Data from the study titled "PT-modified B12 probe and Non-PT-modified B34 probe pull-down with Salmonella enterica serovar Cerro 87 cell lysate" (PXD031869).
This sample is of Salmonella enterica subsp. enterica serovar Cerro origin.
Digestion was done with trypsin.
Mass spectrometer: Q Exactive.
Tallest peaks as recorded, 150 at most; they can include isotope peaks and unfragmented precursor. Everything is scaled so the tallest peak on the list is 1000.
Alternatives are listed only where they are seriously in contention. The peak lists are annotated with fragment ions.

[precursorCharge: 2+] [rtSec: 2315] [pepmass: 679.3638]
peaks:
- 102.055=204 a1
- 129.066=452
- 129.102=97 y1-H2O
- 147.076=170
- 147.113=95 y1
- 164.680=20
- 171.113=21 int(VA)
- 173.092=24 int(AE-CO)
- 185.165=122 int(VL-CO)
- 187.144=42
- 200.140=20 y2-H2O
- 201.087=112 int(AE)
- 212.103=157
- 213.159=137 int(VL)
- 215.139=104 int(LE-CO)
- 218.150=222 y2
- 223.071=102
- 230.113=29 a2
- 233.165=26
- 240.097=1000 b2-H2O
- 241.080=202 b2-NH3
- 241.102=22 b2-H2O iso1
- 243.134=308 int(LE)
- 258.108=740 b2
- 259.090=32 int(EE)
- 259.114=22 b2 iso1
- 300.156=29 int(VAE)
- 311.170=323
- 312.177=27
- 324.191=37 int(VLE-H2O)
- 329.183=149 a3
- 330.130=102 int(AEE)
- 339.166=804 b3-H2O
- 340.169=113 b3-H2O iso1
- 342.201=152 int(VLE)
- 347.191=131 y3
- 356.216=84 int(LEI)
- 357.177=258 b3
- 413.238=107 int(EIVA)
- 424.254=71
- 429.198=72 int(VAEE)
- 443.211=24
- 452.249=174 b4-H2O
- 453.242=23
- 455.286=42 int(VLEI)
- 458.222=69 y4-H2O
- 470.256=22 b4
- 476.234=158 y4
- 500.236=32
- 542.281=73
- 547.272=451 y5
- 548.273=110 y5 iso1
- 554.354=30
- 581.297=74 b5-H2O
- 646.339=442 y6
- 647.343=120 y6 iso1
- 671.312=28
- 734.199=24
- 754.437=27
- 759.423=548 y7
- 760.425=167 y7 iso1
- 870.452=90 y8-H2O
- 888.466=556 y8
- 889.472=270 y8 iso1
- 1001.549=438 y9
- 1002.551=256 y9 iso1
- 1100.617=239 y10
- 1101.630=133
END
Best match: EQVLEIVAEEAK 99%
Modified residues: none
Calculated monoisotopic mass: 1356.7137 Da
Error: -0.5 ppm
Share of listed intensity explained: 85%
Cleavages seen: 10 of 11
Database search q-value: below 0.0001
Precursor neutral mass: 1356.713 Da
Order taken from the database: E1-Q2